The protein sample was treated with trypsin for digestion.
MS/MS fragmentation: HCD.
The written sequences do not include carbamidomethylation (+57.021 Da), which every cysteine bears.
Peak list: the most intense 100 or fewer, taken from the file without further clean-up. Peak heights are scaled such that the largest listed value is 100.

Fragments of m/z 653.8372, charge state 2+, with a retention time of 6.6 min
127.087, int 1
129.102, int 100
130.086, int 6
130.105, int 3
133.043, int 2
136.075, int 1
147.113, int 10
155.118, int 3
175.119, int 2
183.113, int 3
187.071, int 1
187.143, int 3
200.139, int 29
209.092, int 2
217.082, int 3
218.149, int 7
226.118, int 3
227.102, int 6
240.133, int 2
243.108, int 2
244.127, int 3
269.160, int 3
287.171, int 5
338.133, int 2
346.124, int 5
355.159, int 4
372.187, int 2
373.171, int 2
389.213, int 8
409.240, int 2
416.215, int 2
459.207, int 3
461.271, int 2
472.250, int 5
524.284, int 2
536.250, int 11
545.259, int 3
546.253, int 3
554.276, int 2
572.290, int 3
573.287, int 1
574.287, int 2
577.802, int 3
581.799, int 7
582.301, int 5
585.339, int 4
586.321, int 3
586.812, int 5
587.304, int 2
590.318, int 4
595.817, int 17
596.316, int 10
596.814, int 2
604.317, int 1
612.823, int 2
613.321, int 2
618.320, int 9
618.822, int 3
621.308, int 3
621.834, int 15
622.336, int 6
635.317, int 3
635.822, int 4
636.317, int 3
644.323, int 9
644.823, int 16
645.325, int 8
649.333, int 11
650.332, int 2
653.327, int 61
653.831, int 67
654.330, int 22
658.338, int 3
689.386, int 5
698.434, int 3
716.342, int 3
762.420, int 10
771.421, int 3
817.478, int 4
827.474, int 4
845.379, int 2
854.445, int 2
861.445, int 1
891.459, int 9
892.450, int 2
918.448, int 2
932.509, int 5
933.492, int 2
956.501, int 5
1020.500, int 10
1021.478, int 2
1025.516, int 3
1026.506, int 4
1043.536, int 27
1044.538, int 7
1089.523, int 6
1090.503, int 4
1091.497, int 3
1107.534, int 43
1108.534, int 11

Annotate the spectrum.
y1-H2O (129.102), y1-NH3 (130.086), y1-H2O+i (130.105), y1 (147.113), b2-NH3 (183.113), b2 (200.139), b3-H2O (269.160), b3 (287.171), internal-SEE (346.124), y3-NH3 (372.187), y3 (389.213), b4 (416.215), internal-SEEL (459.207), y4-CH4SO (472.250), y4 (536.250), b5 (545.259), y9²⁺ (554.276), y5-CH4SO (585.339), y10-CH4SO²⁺ (586.321), y10²⁺ (618.320), y10²⁺+i (618.822), p-CH4SO²⁺ (621.834), p-CH4SO²⁺+i (622.336), p-H2O²⁺ (644.823), p-H2O²⁺+i (645.325), y5 (649.333), y5+i (650.332), b6 (658.338), y6 (762.420), b7 (771.421), y7 (891.459), b8 (918.448), y8-CH4SO (956.501), y8 (1020.500), y9-CH4SO (1043.536), y9-CH4SO+i (1044.538), y9-H2O (1089.523), y9-NH3 (1090.503), y9-NH3+i (1091.497), y9 (1107.534), y9+i (1108.534)

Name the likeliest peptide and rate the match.
AKSEELLM[Oxidation]NQK
Confidence: confident
Not ruled out: -

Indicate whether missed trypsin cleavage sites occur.
The sequence shows 1: after K2.

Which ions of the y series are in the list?
y1, y3, y4, y5, y6, y7, y8, y9 and y10.

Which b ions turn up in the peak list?
b2, b3, b4, b5, b6, b7 and b8.